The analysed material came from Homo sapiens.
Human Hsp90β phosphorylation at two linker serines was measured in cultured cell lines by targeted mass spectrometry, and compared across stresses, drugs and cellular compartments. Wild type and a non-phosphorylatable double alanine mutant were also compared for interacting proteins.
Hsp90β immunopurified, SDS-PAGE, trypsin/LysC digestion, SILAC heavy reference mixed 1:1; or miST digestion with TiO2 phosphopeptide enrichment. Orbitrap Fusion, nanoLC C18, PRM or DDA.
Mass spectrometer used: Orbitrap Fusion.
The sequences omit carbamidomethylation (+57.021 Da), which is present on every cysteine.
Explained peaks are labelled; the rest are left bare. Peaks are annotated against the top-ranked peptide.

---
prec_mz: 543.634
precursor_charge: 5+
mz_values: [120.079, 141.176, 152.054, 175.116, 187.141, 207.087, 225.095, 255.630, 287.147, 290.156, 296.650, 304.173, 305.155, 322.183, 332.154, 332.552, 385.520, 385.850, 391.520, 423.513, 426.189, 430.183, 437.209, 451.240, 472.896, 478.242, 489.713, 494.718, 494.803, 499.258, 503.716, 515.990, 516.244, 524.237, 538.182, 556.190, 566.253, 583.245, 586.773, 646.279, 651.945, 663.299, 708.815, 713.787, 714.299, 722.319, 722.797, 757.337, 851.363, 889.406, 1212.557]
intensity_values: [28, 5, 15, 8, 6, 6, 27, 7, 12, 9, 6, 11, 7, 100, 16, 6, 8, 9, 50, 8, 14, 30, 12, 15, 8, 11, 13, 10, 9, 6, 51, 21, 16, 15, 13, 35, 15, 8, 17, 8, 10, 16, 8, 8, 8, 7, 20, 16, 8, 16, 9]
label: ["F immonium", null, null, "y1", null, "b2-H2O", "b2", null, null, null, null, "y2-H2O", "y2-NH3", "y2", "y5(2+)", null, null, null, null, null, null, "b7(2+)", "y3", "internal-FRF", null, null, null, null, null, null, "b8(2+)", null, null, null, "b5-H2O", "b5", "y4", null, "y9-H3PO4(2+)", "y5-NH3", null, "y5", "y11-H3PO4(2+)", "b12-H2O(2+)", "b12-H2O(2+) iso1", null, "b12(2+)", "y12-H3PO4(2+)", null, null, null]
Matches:
* HSSEDFRFPPEDFRHS[+79.9663]PEDFR [99%]
Calculated monoisotopic mass: 2713.1347 Da | Share of listed intensity explained: 60% | Backbone bonds with an ion: 10 of 20 | Neutral mass: 2713.134 Da